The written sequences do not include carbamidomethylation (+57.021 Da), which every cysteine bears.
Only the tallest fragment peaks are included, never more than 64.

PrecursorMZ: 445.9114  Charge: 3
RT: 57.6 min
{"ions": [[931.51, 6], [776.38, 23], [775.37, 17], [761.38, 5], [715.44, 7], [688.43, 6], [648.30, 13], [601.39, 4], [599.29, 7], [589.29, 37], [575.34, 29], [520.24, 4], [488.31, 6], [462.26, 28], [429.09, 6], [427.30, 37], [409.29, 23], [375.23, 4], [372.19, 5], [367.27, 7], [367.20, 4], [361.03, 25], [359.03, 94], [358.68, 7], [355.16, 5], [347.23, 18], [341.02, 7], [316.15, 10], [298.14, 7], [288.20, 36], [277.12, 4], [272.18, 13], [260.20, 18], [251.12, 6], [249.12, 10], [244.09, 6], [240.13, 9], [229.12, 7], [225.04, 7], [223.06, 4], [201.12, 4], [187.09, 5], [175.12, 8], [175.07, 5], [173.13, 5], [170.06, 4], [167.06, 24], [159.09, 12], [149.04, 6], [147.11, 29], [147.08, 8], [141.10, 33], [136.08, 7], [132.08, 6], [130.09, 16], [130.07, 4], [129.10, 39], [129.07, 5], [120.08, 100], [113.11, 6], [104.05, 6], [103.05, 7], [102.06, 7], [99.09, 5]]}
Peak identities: y1 147.11, y2 260.20, y3 347.23, y4 462.26, y5 575.34, y6 688.43, y8 931.51, b2 277.12, b4 520.24, b5 648.30, b6 761.38, y1-H2O 129.10, y1-NH3 130.09, b6-H2O^2 372.19, a2 249.12, int IDS-H2O 298.14, int IDS 316.15, imm E 102.06, imm F 120.08
What it could be:
  FEKDQIIDSLK [99%]
Modified residues: none
Calculated monoisotopic mass: 1334.7082 Da
Bond coverage: 9 of 10
Residues the ladder does not order: F1-E2

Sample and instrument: The sample was taken from Homo sapiens. Experimental condition: material: cells; genotype: EGFR S1039A; treatment: EGF; extract: EGFR immunoprecipitate; method: AP-MS, Q Exactive. Enzymatic digestion was performed using trypsin. Fragmentation by HCD.